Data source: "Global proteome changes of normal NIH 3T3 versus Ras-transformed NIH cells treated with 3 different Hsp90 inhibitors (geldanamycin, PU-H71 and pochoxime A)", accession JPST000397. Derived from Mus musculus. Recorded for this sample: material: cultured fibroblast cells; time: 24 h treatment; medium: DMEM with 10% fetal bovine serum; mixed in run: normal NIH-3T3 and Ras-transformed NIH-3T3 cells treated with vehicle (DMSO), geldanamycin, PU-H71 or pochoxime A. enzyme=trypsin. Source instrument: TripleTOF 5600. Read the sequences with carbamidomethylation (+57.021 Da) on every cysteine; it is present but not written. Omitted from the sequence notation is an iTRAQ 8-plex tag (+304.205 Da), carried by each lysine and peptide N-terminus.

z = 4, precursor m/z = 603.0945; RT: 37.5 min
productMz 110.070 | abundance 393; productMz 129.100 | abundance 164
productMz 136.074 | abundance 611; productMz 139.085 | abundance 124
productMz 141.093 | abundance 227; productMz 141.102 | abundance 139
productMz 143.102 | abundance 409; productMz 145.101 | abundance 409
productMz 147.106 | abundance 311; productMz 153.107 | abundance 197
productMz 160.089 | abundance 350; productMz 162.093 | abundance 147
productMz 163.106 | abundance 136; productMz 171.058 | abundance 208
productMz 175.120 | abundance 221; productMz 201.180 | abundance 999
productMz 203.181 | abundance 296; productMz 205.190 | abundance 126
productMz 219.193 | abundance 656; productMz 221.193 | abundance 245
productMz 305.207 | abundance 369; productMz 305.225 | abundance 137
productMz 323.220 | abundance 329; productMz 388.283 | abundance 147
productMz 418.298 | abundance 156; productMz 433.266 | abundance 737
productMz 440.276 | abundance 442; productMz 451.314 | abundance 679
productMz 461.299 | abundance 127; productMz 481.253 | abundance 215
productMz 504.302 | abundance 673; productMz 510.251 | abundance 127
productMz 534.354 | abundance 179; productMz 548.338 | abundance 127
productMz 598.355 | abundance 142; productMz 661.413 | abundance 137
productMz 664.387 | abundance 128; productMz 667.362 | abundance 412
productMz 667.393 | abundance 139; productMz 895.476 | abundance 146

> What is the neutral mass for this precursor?
Mass (neutral) 2408.349 Da, computed as (m/z − 1.00728) × 4.

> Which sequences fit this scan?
{"QAYIDKLEELM[Oxidation]K": "highly likely"}

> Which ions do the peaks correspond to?
m/z 136.074: imm(Y)
m/z 305.207: intact tag
m/z 433.266: b1+
m/z 451.314: y1+
m/z 504.302: b2+
m/z 598.355: y2+
m/z 661.413: IDK internal
m/z 664.387: b6++
m/z 667.362: b3+
m/z 895.476: b5+